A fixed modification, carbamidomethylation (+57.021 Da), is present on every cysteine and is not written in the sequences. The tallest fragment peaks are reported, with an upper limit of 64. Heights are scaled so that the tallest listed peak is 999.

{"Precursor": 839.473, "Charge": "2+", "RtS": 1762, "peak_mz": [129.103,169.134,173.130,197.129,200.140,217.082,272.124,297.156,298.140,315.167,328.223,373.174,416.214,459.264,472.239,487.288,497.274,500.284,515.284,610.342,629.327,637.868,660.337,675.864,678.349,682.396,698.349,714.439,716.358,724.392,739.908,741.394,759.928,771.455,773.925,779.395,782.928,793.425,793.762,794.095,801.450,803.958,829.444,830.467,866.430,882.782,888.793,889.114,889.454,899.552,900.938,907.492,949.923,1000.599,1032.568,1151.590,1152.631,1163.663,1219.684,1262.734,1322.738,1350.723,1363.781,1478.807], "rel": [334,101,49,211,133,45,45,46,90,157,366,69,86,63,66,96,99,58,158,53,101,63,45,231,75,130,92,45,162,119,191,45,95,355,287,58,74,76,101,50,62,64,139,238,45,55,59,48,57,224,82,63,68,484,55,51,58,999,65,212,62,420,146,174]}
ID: AKDTVYTKGRVMPVL - secure
Mods: none
Calculated mass: 1676.9284 Da
Backbone bonds with an ion: 13 of 14
From protein: Beta-casein (CSN2, P05814)
Species: Homo sapiens
Neutral mass: 1676.931 Da
Order taken from the database: R10-V11
Ion assignments: y3 = 328.223, y4 = 459.264, y6 = 714.439, y7 = 771.455, y8 = 899.552, y9 = 1000.599, y10 = 1163.663, y11 = 1262.734, y12 = 1363.781, y12^2 = 682.396, y13 = 1478.807, y13^2 = 739.908, y14^2 = 803.958, b2 = 200.140, b3 = 315.167, b4 = 416.214, b5 = 515.284, b6 = 678.349, b7 = 779.395, b8 = 907.492, b11 = 1219.684, b11^2 = 610.342, b12 = 1350.723, b12^2 = 675.864, b13^2 = 724.392, b14^2 = 773.925, b3-H2O = 297.156, b3-NH3 = 298.140, b5-H2O = 497.274, b6-H2O = 660.337, a5 = 487.288, precursor-H2O^2 = 830.467, internal-PV-CO = 169.134, internal-PV = 197.129, internal-DT = 217.082

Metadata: Sample origin: Homo sapiens. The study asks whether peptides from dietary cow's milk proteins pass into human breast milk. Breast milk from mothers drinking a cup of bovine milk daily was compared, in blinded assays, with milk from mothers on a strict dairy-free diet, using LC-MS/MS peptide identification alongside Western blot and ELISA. Experimental condition: material: breast milk. Fragmentation by HCD.